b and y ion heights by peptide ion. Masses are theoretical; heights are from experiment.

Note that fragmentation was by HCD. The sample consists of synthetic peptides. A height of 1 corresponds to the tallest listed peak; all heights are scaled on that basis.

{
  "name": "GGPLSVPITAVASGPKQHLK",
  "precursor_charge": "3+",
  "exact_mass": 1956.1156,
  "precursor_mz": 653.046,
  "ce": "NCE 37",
  "peaks": [[212.103, 1.000, "b3"], [723.925, 0.980, "y14++"], [965.553, 0.900, "y9"], [894.516, 0.590, "y8"], [618.857, 0.440, "y12++"], [1236.706, 0.430, "y12"], [1064.621, 0.410, "y10"], [807.484, 0.380, "y7"], [397.256, 0.310, "y3"], [1135.658, 0.270, "y11"], [750.462, 0.250, "y6"], [260.197, 0.200, "y2"], [412.219, 0.170, "b5"], [325.187, 0.160, "b4"], [525.314, 0.140, "y4"], [147.113, 0.130, "y1"], [773.459, 0.110, "y15++"], [532.814, 0.100, "y10++"], [568.333, 0.100, "y11++"], [1446.843, 0.100, "y14"], [675.399, 0.090, "y13++"], [816.975, 0.070, "y16++"], [1349.790, 0.060, "y13"], [511.287, 0.050, "b6"], [447.761, 0.040, "y8++"], [721.424, 0.040, "b8"], [115.050, 0.020, "b2"], [608.340, 0.020, "b7"], [873.517, 0.020, "y17++"], [1063.615, 0.020, "b12"], [327.208, 0.010, "y5++"], [404.245, 0.010, "y7++"], [849.470, 0.010, "b18++"]]
}

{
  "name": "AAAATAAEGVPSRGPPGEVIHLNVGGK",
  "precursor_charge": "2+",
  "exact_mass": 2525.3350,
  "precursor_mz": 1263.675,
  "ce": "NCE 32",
  "peaks": [[1084.066, 1.000, "b23++"], [724.410, 0.810, "y7"], [474.267, 0.774, "y5"], [587.351, 0.631, "y6"], [970.503, 0.500, "b21++"], [1802.940, 0.488, "b20"], [1133.601, 0.476, "b24++"], [1713.939, 0.476, "y17"], [1027.045, 0.357, "b22++"], [935.518, 0.310, "y19++"], [457.241, 0.286, "b6"], [714.342, 0.262, "b9"], [837.494, 0.250, "y8"], [1689.855, 0.238, "b19"], [857.473, 0.214, "y17++"], [813.410, 0.202, "b10"], [1153.596, 0.202, "b13"], [1162.111, 0.202, "b25++"], [214.119, 0.179, "b3"], [261.156, 0.179, "y3"], [1210.617, 0.179, "b14"], [360.224, 0.155, "y4"], [1190.622, 0.155, "b26++"], [1590.787, 0.155, "b18"], [386.203, 0.143, "b5"], [657.320, 0.143, "b8"], [1071.077, 0.143, "y22++"], [1939.998, 0.143, "b21"], [1870.029, 0.107, "y19"], [1035.558, 0.095, "y21++"], [1122.627, 0.095, "y11"], [1192.638, 0.095, "y25++"], [1316.732, 0.095, "y13"], [285.156, 0.083, "b4"], [528.278, 0.083, "b7"], [1157.119, 0.083, "y24++"], [1373.754, 0.083, "y14"], [907.008, 0.071, "y18++"], [1000.040, 0.071, "y20++"], [1121.601, 0.060, "y23++"], [1307.670, 0.060, "b15"], [143.081, 0.048, "b2"], [204.134, 0.048, "y2"]]
}

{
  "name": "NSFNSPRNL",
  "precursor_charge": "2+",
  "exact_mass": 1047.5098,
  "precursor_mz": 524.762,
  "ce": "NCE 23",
  "peaks": [[700.374, 1.000, "y6"], [847.442, 0.700, "y7"], [499.299, 0.520, "y4"], [586.331, 0.510, "y5"], [202.082, 0.480, "b2"], [349.151, 0.340, "b3"], [424.225, 0.160, "y7++"], [467.741, 0.120, "y8++"], [550.226, 0.120, "b5"], [463.194, 0.110, "b4"], [459.215, 0.090, "b8++"], [934.474, 0.060, "y8"], [402.246, 0.030, "y3"], [803.379, 0.030, "b7"], [917.422, 0.030, "b8"], [132.102, 0.020, "y1"], [246.145, 0.020, "y2"], [350.690, 0.020, "y6++"]]
}

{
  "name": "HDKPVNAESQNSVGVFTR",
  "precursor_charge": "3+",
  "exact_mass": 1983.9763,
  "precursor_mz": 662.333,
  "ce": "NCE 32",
  "peaks": [[579.325, 1.000, "y5"], [879.468, 0.650, "y8"], [678.393, 0.460, "y6"], [765.425, 0.440, "y7"], [1094.559, 0.310, "y10"], [253.093, 0.230, "b2"], [423.235, 0.230, "y3"], [1007.527, 0.220, "y9"], [446.220, 0.160, "b8++"], [891.432, 0.160, "b8"], [175.119, 0.140, "y1"], [654.302, 0.140, "b12++"], [732.347, 0.140, "b14++"], [522.303, 0.120, "y4"], [381.188, 0.110, "b3"], [553.765, 0.110, "b10++"], [489.736, 0.100, "b9++"], [577.309, 0.100, "b5"], [978.464, 0.100, "b9"], [610.786, 0.090, "b11++"], [762.389, 0.090, "b7"], [276.167, 0.080, "y2"], [381.698, 0.080, "b7++"], [691.352, 0.070, "b6"], [1223.601, 0.060, "y11"], [1106.522, 0.040, "b10"], [346.180, 0.030, "b6++"], [754.379, 0.030, "y14++"], [1294.639, 0.030, "y12"]]
}

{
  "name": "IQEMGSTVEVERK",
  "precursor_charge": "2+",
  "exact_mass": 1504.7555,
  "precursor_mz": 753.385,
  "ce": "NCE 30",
  "peaks": [[1264.620, 1.000, "y11"], [242.150, 0.690, "b2"], [1004.537, 0.670, "y9"], [371.193, 0.540, "b3"], [1135.578, 0.520, "y10"], [696.843, 0.280, "y12++"], [632.814, 0.230, "y11++"], [660.367, 0.190, "y5"], [947.516, 0.190, "y8"], [860.484, 0.150, "y7"], [531.325, 0.140, "y4"], [759.436, 0.140, "y6"], [303.214, 0.100, "y2"], [432.257, 0.080, "y3"], [568.292, 0.070, "y10++"], [502.233, 0.040, "b4"], [147.113, 0.030, "y1"], [559.254, 0.030, "b5"], [1392.679, 0.030, "y12"], [502.772, 0.010, "y9++"], [680.332, 0.010, "b12++"]]
}